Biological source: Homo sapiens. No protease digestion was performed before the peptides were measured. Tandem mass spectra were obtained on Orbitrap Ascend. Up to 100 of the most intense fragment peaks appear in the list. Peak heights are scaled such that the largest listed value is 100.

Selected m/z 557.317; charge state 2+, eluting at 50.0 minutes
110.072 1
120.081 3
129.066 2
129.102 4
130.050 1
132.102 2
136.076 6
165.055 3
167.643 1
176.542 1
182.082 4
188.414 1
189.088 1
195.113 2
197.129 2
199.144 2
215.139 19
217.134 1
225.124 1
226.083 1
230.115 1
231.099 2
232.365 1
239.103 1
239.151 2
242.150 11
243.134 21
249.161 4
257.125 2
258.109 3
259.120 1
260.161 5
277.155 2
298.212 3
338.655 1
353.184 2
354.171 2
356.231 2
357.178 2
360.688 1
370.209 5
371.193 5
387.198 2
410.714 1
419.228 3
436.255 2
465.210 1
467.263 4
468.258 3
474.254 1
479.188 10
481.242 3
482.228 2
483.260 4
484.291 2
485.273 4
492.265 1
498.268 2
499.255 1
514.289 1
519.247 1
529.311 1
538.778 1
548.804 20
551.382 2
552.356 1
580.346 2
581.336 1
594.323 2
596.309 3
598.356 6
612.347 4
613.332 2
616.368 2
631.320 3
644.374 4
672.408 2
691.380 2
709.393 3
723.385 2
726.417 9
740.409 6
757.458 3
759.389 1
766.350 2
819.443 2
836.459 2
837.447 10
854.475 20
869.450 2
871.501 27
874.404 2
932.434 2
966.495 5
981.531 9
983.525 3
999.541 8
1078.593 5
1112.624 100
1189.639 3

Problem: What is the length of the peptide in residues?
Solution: It has 9 residues.

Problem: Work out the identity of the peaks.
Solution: {"y(1) +L": 132.10, "y(2) +Q": 260.16, "y(6)": 757.46, "y(7) +N": 871.50, "y(7)²⁺": 436.26, "b(2) +LE": 243.13, "b(3) +N": 357.18, "b(4) +K": 485.27, "b(5) +L": 598.36, "b(6) +Q": 726.42, "b(7) +Q": 854.48, "y(2)-H2O": 242.15, "y(3)-H2O": 370.21, "y(3)-NH3": 371.19, "y(4)-H2O": 498.27, "y(4)-NH3": 499.26, "y(8)-NH3": 983.53, "y(8)-NH3²⁺": 492.27, "b(2)-H2O": 225.12, "b(4)-H2O": 467.26, "b(5)-H2O": 580.35, "b(5)-NH3": 581.34, "b(6)-NH3": 709.39, "b(7)-H2O": 836.46, "b(7)-NH3": 837.45, "b(7)-NH3²⁺": 419.23, "b(8)-NH3²⁺": 483.26, "a(2)": 215.14, "parent-NH3²⁺": 548.80, "internal NKL": 356.23, "internal NKLQ": 484.29}

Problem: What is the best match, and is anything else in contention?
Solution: LENKLQQQL (secure)

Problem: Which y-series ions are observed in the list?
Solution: y1, y2, y6 and y7.

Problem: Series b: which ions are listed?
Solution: b2, b3, b4, b5, b6 and b7.

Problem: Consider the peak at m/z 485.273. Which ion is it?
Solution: m/z 485.273 is due to b(4), that is, the first 4 residues (LENK), charge 1+.